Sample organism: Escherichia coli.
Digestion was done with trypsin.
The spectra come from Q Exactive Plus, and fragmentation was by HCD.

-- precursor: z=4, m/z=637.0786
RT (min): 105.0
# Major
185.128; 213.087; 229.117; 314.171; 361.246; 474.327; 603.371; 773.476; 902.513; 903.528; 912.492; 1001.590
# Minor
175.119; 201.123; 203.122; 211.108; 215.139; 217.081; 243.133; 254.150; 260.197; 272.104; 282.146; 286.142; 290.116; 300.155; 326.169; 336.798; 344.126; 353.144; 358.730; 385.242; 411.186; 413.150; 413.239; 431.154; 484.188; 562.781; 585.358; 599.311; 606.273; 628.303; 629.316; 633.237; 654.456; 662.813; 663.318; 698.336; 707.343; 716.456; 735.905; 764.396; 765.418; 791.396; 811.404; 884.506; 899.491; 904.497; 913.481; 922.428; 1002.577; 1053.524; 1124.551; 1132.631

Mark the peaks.
260.197,y(2) +LK
361.246,y(3) +T
474.327,y(4) +L
603.371,y(5) +E
716.456,y(6) +I
358.730,y(6)^2
773.476,y(7) +G
902.513,y(8) +E
1001.590,y(9) +V
1132.631,y(10) +M
185.128,b(2) +AL
314.171,b(3) +E
413.239,b(4) +V
599.311,b(6) +AD
1124.551,b(11)
562.781,b(11)^2
628.303,b(12)^2 +M
707.343,b(14)^2 +SA
585.358,y(5)-18
884.506,y(8)-18
662.813,b(13)-18^2
698.336,b(14)-18^2
385.242,a(4)
201.123,internal EV-28
211.108,internal EV-18
213.087,internal PD
215.139,internal LT
229.117,internal EV
243.133,internal LE
272.104,internal MSA-18
282.146,internal EVA-18
286.142,internal VAD
290.116,internal MSA
300.155,internal EVA
344.126,internal PDM
633.237,internal PDMSAM
663.318,b(13)-18^2+i

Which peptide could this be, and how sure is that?
ALEVADKANPDMSAMVEGIELTLK (prob. 99%)

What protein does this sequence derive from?
Protein GrpE (grpE, Q7ABI1), residues 105 to 128.

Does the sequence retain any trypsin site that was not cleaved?
The count is 1, after K7.

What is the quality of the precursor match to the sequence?
Computed m/z 637.0777, giving +1.5 ppm error.

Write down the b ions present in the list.
b2, b3, b4, b6, b11, b12 and b14.